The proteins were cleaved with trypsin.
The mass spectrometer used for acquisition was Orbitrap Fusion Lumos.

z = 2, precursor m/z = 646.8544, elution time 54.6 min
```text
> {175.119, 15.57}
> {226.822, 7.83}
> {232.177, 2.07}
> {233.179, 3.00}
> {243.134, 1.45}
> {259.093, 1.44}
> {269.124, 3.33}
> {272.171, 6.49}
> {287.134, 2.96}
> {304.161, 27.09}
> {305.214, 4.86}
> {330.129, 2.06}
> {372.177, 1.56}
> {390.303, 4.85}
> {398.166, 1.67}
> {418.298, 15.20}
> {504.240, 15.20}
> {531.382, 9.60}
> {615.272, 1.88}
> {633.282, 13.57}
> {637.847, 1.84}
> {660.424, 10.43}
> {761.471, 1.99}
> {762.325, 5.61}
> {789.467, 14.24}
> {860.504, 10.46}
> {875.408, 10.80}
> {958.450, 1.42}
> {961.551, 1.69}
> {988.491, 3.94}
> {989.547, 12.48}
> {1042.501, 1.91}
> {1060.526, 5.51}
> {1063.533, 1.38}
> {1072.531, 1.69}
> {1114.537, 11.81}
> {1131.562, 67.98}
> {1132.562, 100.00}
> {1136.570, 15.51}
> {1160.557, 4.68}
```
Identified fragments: 175.119 y1; 243.134 int. IE; 259.093 int. EE; 287.134 y2-NH3; 304.161 y2; 305.214 intact tag; 330.129 int. EEA; 372.177 int. IEE; 390.303 a1; 418.298 b1; 504.240 y4; 531.382 b2; 615.272 y5-H2O; 633.282 y5; 637.847 precursor-H2O^2; 660.424 b3; 761.471 a4; 762.325 y6; 789.467 b4; 860.504 b5; 875.408 y7; 961.551 a6; 989.547 b6
Possible sequences:
#1 (+304.21)-LIEEAEER	99%
Chemical formula: C49[13C]7H94N12[15N]2O20; Error: -0.1 ppm; Bonds covered: 7 of 7; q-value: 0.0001; Order not shown by the fragments: none